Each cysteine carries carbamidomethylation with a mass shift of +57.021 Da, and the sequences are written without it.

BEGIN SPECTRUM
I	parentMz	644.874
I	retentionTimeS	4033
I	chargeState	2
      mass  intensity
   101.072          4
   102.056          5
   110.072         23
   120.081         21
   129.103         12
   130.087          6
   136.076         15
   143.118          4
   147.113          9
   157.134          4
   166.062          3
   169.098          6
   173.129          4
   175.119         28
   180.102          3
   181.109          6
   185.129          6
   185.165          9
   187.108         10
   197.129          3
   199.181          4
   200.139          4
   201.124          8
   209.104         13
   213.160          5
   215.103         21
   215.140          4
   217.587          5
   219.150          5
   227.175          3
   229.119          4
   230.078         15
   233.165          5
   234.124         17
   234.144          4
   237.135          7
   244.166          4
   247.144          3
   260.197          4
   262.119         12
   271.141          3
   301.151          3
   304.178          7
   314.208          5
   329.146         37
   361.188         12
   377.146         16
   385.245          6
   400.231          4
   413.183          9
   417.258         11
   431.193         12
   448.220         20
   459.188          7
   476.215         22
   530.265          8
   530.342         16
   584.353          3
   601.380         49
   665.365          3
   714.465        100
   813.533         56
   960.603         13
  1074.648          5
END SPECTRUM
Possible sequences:
1. VDNFVIALK[+114.0429]R (confidence 0.99)
Matched intensity: 70% | Cleavages seen: 8 of 9 | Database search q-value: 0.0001 | Protein's organism: Homo sapiens | Observed mass: 1287.733 Da
Ions assigned: y5 714.465; y6 813.533; y4 601.380; b3 329.146; y1 175.119; b4 476.215; b2 215.103; imm. F 120.081; a4 448.220; internal NF-CO 234.124; internal DNF 377.146; y3 530.342; internal DN 230.078; y7 960.603; internal NFV 361.188; internal NF 262.119; y2 417.258; a2 187.108; internal VI-CO 185.165; b4-NH3 459.188; internal IA 185.129; internal FV-CO 219.150; internal VI 213.160; y8 1074.648; internal IA-CO 157.134; y2-NH3 400.231; internal FV 247.144; a3 301.151; y4-NH3 584.353

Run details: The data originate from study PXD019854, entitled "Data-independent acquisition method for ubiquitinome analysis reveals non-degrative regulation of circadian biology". The sample originates from Homo sapiens. Sample conditions: strain: U2OS; material: cells; treatment: MG132 (proteasome inhibitor); dose: 10 µM; time: 4 h; medium: DMEM with 10% fetal bovine serum; extract: diGly (K-ε-GG) antibody enrichment; fraction: pool P1. Digestion: trypsin. How were the spectra acquired? On Q Exactive, using HCD.